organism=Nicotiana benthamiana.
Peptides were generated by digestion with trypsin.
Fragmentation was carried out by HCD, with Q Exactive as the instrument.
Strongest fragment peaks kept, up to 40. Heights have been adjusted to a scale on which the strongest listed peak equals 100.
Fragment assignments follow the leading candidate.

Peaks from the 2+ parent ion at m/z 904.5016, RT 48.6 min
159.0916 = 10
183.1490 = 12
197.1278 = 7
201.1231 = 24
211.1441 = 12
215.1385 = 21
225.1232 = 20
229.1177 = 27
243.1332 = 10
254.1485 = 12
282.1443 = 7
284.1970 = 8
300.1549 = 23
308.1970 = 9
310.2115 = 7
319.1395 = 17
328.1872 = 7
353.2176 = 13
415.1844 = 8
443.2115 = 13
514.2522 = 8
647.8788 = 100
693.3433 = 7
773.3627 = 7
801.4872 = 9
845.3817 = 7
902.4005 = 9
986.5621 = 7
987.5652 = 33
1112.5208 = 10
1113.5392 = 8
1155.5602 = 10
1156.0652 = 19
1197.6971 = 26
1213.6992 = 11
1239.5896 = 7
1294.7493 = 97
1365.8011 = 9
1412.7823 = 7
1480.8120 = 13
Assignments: y9 (987.5652) | y11 +PL (1197.6971) | y12 +P (1294.7493) | y12++ (647.8788) | y13 +A (1365.8011) | y14 +D (1480.8120) | b2 +DI (229.1177) | b3 +V (328.1872) | b4 +D (443.2115) | b5 +A (514.2522) | a2 (201.1231) | int PL-CO (183.1490) | int PL (211.1441) | int PPL (308.1970)
Ranked matches:
1. DIVDAPPLPALSFSPLR - 0.90
Mods: none
Formula: C84H134N20O24
Theoretical neutral mass: 1806.9880 Da
Matched intensity: 58%
Backbone bonds with an ion: 6 of 16
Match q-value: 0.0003
Precursor neutral mass: 1806.989 Da
Apparently also in the isolation window: VAILGAAGGIGQPLSLLMK, charge 2, m/z 905.04; its peaks: b3 (284.1970) | y7 (801.4872) | y12 (1213.6992) | y15 (1412.7823)